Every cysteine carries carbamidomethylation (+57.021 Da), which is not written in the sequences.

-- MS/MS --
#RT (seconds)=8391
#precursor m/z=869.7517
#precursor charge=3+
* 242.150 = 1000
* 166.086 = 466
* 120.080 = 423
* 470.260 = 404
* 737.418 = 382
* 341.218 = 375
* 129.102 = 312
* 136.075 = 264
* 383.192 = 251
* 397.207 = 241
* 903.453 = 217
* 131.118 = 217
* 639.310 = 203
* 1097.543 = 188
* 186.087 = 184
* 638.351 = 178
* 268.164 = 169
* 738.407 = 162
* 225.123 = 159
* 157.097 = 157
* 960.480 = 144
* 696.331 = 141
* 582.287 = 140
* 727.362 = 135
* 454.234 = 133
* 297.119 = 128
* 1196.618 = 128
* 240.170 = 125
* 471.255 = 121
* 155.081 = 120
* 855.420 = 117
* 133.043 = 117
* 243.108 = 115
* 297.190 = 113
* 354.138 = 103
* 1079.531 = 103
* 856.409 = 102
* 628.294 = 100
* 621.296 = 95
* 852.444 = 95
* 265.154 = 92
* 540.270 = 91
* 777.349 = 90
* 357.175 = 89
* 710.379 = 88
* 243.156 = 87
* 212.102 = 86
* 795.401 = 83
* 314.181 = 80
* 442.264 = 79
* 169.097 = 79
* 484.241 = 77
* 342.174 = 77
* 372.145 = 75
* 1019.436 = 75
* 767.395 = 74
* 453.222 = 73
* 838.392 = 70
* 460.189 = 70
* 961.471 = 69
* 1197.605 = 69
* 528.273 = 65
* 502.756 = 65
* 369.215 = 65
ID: LQVEPAVDTSGVQCYGPGIEGQGVF
Confidence: 99%
Could also be: n/a
Precursor error: +0.4 ppm; Intensity explained: 68%; Backbone bonds with an ion: 12 of 24; Protein: Filamin-A (FLNA, P21333); Position in protein: 1247-1271; Cleavage: one end was not made by the enzyme
Explained peaks: 120.08 is Imm-F | 129.10 is internal-GV-CO | 133.04 is Imm-C(cam) | 136.08 is Imm-Y | 155.08 is internal-GP | 157.10 is internal-GV | 166.09 is y1 | 169.10 is internal-PA | 186.09 is internal-GQ | 212.10 is internal-GPG | 225.12 is b2-NH3 | 242.15 is b2 | 243.11 is internal-GQG | 265.15 is y2 | 268.16 is internal-PAV | 341.22 is b3 | 342.17 is internal-GQGV | 357.18 is internal-QVE | 383.19 is internal-PAVD | 397.21 is internal-VEPA | 442.26 is a4 | 470.26 is b4 | 484.24 is internal-PAVDT | 582.29 is internal-PGIEGQ | 638.35 is b6 | 737.42 is b7 | 852.44 is b8 | 903.45 is y9 | 960.48 is y10 | 1079.53 is b11-H2O | 1097.54 is b11 | 1196.62 is b12

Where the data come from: Species: Homo sapiens. Sample conditions: material: L-PRF conditioned medium; extract: conditioned medium, 3 kDa ultrafiltration. Proteins were subjected to digestion with trypsin. MS instrument: LTQ Orbitrap Elite | fragmentation: HCD.